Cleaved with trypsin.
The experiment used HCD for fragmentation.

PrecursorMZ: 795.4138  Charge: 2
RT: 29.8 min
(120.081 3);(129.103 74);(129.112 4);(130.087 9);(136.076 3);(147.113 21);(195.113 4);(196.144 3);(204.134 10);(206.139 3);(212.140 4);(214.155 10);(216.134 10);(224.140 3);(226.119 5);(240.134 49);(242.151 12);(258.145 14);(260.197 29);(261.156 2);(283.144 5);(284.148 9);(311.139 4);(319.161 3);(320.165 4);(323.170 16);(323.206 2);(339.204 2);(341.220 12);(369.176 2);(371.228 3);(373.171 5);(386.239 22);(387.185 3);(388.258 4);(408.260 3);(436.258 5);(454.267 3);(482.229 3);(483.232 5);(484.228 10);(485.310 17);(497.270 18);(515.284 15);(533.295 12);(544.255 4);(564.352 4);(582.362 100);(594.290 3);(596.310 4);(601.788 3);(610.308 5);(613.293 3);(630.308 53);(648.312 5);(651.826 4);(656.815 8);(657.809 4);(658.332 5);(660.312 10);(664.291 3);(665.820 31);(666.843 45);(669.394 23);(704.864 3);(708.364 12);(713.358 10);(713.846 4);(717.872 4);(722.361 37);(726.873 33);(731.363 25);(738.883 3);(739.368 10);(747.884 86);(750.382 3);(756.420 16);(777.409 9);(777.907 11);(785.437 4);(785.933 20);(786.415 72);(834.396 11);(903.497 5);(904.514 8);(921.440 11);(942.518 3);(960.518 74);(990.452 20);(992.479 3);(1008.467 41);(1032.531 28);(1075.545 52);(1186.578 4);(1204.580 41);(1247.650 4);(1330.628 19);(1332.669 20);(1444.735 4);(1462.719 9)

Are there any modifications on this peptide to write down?
Yes, the peptide bears deamidation on N5.

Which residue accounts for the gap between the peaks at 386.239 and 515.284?
Gap of 129.045 observed, consistent with residue mass 129.043 for glutamate (E).

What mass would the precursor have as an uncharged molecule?
1588.813 Da = 2 × (m/z − 1.00728).

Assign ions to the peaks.
- y(1), 147.113
- y(2), 260.197
- y(3), 388.258
- y(4), 485.310
- y(5), 582.362
- y(6), 669.394
- y(7), 756.420
- y(8), 903.497
- y(9), 960.518
- y(10), 1075.545
- y(11), 1204.580
- y(12), 1332.669
- y(12)²⁺, 666.843
- y(13)²⁺, 731.363
- b(2), 258.145
- b(3), 386.239
- b(4), 515.284
- b(5), 630.308
- b(7), 834.396
- b(8), 921.440
- b(9), 1008.467
- b(11)²⁺, 601.788
- b(12), 1330.628
- b(12)²⁺, 665.820
- b(13)²⁺, 722.361
- y(1)-H2O, 129.103
- y(1)-NH3, 130.087
- y(3)-NH3, 371.228
- y(9)-H2O, 942.518
- y(11)-H2O, 1186.578
- y(11)-NH3²⁺, 594.290
- y(12)-NH3²⁺, 658.332
- b(2)-H2O, 240.134
- b(4)-H2O, 497.270
- b(5)-NH3, 613.293
- b(9)-H2O, 990.452
- b(10)-H2O²⁺, 544.255
- b(12)-H2O²⁺, 656.815
- b(13)-H2O²⁺, 713.358
- b(13)-NH3²⁺, 713.846
- precursor-H2O²⁺, 786.415
- internal-PP, 195.113
- internal-QI-CO, 214.155
- internal-PQ, 226.119
- internal-QI, 242.151
- internal-PPQ, 323.170
- internal-PQI, 339.204
- internal-SSPP, 369.176
- internal-KEN[Deamidated], 373.171
- internal-EKE, 387.185
- internal-PPQI, 436.258
- immonium F, 120.081

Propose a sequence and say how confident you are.
KEKEN[Deamidated]GFSSPPQIK, confident, 99%

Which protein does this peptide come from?
DNA topoisomerase 1 (TOP1, P11387), residues 104 to 117.

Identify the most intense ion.
The ion y(5) gives the peak at m/z 582.362; it corresponds to the last 5 residues (PPQIK), charge 1+.

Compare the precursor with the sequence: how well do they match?
The calculated m/z equals 795.4121; accordingly, the error equals +2.1 ppm.